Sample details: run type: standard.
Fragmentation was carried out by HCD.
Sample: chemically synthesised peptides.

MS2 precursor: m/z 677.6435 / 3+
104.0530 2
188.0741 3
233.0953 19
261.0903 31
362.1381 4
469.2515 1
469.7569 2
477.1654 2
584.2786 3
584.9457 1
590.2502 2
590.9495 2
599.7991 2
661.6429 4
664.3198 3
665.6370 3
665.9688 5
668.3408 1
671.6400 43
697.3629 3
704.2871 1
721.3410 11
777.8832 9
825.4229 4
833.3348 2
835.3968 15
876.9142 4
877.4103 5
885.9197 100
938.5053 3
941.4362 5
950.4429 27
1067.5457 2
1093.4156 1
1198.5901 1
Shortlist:
- METDLNEMEIQLDHANK 99%
Mods: none | Calculated monoisotopic mass: 2029.9085 Da | Mass error: +0.1 ppm | Backbone bonds with an ion: 13 of 16 | Precursor neutral mass: 2029.909 Da
Labelled peaks: 104.05 (Imm-M), 233.10 (a2), 261.09 (b2), 362.14 (b3), 469.25 (y4), 469.76 (y8++), 477.17 (b4), 584.28 (y5), 590.25 (b5), 590.95 (y15+++), 599.80 (y10++), 664.32 (y11++), 671.64 (prec-H2O+++), 697.36 (y6), 704.29 (b6), 721.34 (y12++), 777.88 (y13++), 825.42 (y7), 833.33 (b7), 835.40 (y14++), 876.91 (y15-H2O++), 877.41 (y15-NH3++), 885.92 (y15++), 938.51 (y8), 941.44 (y16-H2O++), 950.44 (y16++), 1067.55 (y9), 1093.42 (b9), 1198.59 (y10)